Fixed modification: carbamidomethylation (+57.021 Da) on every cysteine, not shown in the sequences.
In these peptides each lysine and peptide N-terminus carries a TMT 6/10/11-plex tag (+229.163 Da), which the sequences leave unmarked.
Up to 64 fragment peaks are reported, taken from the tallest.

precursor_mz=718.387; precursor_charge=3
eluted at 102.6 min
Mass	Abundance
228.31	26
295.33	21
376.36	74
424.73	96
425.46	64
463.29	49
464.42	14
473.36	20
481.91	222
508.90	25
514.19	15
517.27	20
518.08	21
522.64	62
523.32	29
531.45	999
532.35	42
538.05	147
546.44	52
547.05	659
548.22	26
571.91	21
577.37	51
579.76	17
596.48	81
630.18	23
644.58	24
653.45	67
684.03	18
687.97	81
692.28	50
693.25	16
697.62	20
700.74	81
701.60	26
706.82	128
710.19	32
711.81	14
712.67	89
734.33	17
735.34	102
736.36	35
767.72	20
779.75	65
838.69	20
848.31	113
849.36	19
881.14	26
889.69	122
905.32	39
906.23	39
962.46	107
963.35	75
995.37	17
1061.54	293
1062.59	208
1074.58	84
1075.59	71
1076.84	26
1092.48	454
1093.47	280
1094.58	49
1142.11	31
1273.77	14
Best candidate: FSGTILNVPDTSDNSK
Confidence: confident
Formula: C88[13C]8H155N21[15N]2O32
Calculated monoisotopic mass: 2152.1418 Da
From protein: Serine/threonine-protein kinase MRCK beta (Cdc42bpb, Q7TT50)
Location: 1531-1546
Order not fixed by the main ion series: F1-I5, D10-T11
Peak identities: y2 = 463.29, y3 = 577.37, y4 = 692.28, y7 = 995.37, y8 = 1092.48, y8++ = 547.05, y9++ = 596.48, y10++ = 653.45, b5 = 735.34, b6 = 848.31, b6++ = 424.73, b7 = 962.46, b7++ = 481.91, b8 = 1061.54, b8++ = 531.45, b11++ = 687.97, b15++ = 889.69, y11-H2O++ = 700.74, p-H2O+++ = 712.67, y2 isotope = 464.42, y4 isotope = 693.25, b5 isotope = 736.36, b6 isotope = 849.36, b7 isotope = 963.35, b8 isotope = 1062.59, y8 isotope = 1093.47

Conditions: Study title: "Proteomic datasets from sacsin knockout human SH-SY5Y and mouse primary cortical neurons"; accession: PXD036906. The sample under study is from Mus musculus. The digesting enzyme was trypsin. The fragments were produced by CID. Fragment tolerance: 0.5 m/z.